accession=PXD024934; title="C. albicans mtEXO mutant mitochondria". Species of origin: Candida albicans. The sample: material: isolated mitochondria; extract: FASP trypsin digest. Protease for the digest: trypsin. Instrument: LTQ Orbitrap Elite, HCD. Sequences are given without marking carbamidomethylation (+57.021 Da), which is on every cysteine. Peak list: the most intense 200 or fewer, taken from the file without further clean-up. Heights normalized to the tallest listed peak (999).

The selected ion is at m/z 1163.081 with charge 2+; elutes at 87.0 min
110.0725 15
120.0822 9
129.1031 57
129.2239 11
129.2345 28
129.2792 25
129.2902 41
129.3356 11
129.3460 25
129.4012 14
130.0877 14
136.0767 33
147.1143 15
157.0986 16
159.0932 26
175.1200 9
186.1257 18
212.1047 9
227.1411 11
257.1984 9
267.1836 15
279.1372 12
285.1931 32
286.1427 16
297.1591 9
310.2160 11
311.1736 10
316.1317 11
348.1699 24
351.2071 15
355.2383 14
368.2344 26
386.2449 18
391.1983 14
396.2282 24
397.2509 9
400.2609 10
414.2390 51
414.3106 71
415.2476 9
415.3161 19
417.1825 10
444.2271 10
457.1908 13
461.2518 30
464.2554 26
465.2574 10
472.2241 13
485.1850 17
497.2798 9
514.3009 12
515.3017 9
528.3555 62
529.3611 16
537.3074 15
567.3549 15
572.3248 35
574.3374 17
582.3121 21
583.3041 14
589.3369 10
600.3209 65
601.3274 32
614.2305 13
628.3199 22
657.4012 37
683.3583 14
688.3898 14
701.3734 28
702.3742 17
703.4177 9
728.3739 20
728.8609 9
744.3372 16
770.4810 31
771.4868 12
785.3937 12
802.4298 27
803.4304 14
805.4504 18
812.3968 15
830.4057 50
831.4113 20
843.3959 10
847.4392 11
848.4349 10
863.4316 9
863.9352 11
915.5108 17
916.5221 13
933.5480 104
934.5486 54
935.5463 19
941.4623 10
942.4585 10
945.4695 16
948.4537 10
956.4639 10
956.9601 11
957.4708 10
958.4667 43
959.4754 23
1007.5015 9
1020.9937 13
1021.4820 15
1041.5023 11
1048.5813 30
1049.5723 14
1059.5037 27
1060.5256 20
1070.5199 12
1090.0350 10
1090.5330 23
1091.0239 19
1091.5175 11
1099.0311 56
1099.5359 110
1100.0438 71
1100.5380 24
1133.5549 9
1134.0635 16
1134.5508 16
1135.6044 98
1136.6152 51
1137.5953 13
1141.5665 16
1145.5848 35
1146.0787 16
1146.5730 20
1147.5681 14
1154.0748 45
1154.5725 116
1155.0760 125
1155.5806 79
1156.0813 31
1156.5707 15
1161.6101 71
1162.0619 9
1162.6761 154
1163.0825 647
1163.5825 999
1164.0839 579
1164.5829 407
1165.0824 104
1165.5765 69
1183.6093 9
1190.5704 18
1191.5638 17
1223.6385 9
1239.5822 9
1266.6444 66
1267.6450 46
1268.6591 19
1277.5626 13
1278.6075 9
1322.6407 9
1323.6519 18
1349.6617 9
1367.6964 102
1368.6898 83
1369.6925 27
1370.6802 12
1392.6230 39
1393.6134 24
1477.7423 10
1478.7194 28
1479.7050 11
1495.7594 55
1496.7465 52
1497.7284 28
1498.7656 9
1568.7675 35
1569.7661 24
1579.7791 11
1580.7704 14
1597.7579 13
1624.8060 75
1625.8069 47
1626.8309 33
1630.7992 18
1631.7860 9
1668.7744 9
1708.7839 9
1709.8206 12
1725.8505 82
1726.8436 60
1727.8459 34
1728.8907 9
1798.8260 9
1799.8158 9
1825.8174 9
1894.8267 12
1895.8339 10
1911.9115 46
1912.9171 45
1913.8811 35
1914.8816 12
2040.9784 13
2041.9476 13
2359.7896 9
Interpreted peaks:
| m/z | ion |
|---|---|
| 147.1143 | y1 +K |
| 414.3106 | y3 +PK(+42.05) |
| 528.3555 | y4 +N |
| 657.4012 | y5 +E |
| 770.4810 | y6 +L |
| 933.5480 | y7 +Y |
| 1048.5813 | y8 +D |
| 1135.6044 | y9 +S |
| 1266.6444 | y10 +M |
| 1367.6964 | y11 +T |
| 1495.7594 | y12 +Q |
| 1624.8060 | y13 +E |
| 1725.8505 | y14 +T |
| 863.4316 | y14++ |
| 1911.9115 | y15 +W |
| 956.4639 | y15++ |
| 2040.9784 | y16 +E |
| 1020.9937 | y16++ |
| 1070.5199 | y17++ +V |
| 1099.0311 | y18++ +G |
| 186.1257 | b2 +KG |
| 285.1931 | b3 +V |
| 414.2390 | b4 +E |
| 600.3209 | b5 +W |
| 701.3734 | b6 +T |
| 830.4057 | b7 +E |
| 958.4667 | b8 +Q |
| 1059.5037 | b9 +T |
| 1190.5704 | b10 +M |
| 1392.6230 | b12 +SD |
| 1668.7744 | b14 +YL |
| 1090.0350 | b18++ |
| 129.1031 | y1-H2O |
| 130.0877 | y1-NH3 |
| 1349.6617 | y11-H2O |
| 1477.7423 | y12-H2O |
| 1478.7194 | y12-NH3 |
| 1090.5330 | y18-NH3++ |
| 267.1836 | b3-H2O |
| 396.2282 | b4-H2O |
| 582.3121 | b5-H2O |
| 683.3583 | b6-H2O |
| 812.3968 | b7-H2O |
| 941.4623 | b8-NH3 |
| 1041.5023 | b9-H2O |
| 1894.8267 | b16-NH3 |
| 257.1984 | a3 |
| 386.2449 | a4 |
| 572.3248 | a5 |
| 1154.0748 | parent-H2O++ |
| 1154.5725 | parent-NH3++ |
| 1163.0825 | parent++ |
| 157.0986 | internal GV |
| 212.1047 | internal NP |
| 286.1427 | internal GVE |
| 316.1317 | internal EW |
| 417.1825 | internal EWT |
| 472.2241 | internal GVEW |
| 136.0767 | imm. Y |
| 159.0932 | imm. W |
| 415.3161 | y3 isotope |
| 529.3611 | y4 isotope |
| 601.3274 | b5 isotope |
| 702.3742 | b6 isotope |
| 771.4868 | y6 isotope |
| 831.4113 | b7 isotope |
| 863.9352 | y14++ isotope |
| 934.5486 | y7 isotope |
| 935.5463 | y7 2nd isotope |
| 942.4585 | b8-NH3 isotope |
| 956.9601 | y15++ isotope |
| 959.4754 | b8 isotope |
| 1099.5359 | y18++ isotope |
| 1100.0438 | y18++ 2nd isotope |
| 1100.5380 | y18++ 3rd isotope |
| 1136.6152 | y9 isotope |
| 1155.0760 | parent-NH3++ isotope |
| 1155.5806 | parent-NH3++ 2nd isotope |
| 1156.0813 | parent-NH3++ 3rd isotope |
| 1163.5825 | parent++ isotope |
| 1164.0839 | parent++ 2nd isotope |
| 1164.5829 | parent++ 3rd isotope |
| 1191.5638 | b10 isotope |
| 1267.6450 | y10 isotope |
| 1268.6591 | y10 2nd isotope |
| 1368.6898 | y11 isotope |
| 1369.6925 | y11 2nd isotope |
| 1625.8069 | y13 isotope |
| 1726.8436 | y14 isotope |
| 1727.8459 | y14 2nd isotope |
| 1895.8339 | b16-NH3 isotope |
| 1912.9171 | y15 isotope |
Plausible peptides:
1. KGVEWTEQTMSDYLENPK(+42.05)K (good)
Modifications: trimethylation on K18 | Formula: C103H161N25O34S | Calculated mass: 2324.1358 Da | Intensity explained: 74% | Bond coverage: 17 of 18 | Protein match: Cytochrome c (CYC1, P53698) | Order not shown by the fragments: P17-K18